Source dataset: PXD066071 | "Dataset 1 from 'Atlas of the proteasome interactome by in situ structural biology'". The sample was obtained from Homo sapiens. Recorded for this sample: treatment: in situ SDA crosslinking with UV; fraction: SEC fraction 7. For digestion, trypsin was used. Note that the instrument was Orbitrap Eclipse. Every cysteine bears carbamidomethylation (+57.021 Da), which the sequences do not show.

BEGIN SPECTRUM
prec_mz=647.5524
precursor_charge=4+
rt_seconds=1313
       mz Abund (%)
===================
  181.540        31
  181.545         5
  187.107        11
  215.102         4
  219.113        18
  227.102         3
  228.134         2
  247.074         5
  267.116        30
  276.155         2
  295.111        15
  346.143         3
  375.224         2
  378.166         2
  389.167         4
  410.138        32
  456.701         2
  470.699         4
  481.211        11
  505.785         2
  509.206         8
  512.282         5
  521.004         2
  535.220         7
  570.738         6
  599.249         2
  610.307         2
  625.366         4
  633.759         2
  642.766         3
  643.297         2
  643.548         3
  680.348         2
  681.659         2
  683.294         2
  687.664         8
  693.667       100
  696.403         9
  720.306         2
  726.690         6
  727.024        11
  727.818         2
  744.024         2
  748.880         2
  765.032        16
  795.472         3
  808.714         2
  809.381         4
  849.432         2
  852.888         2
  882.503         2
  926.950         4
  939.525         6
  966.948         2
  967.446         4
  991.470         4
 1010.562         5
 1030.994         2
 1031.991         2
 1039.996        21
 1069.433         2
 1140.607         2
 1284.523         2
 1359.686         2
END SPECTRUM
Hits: {"YMDVPENNQHGYEAGSVALHVEK": 0.99}
Molecular formula: C112H167N31O38S
Mass error: -0.2 ppm
Intensity explained: 73%
Bond coverage: 17 of 22
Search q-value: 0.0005
Organism: Homo sapiens
Order taken from the database: N7-Q9, G11-E13, E22-K23
Peak identities: y2 = 276.155, y3 = 375.224, y4 = 512.282, y5 = 625.366, y6 = 696.403, y7 = 795.472, y8 = 882.503, y9 = 939.525, y10 = 1010.562, y10 2+ = 505.785, y13 = 1359.686, y13 2+ = 680.348, y14 2+ = 748.880, y17 2+ = 926.950, y18 2+ = 991.470, y19 2+ = 1039.996, y19 3+ = 693.667, y20 3+ = 726.690, y21 3+ = 765.032, y22 3+ = 808.714, b2 = 295.111, b3 = 410.138, b4 = 509.206, y19-H2O 2+ = 1030.994, a2 = 267.116, a4 = 481.211, precursor-NH3 4+ = 643.297, int(SV) = 187.107, int(DV) = 215.102, int(PE) = 227.102, int(MD) = 247.074, int(MDV) = 346.143, int(PENNQH) = 720.306, precursor-NH3 4+ 13C = 643.548, y20 3+ 13C = 727.024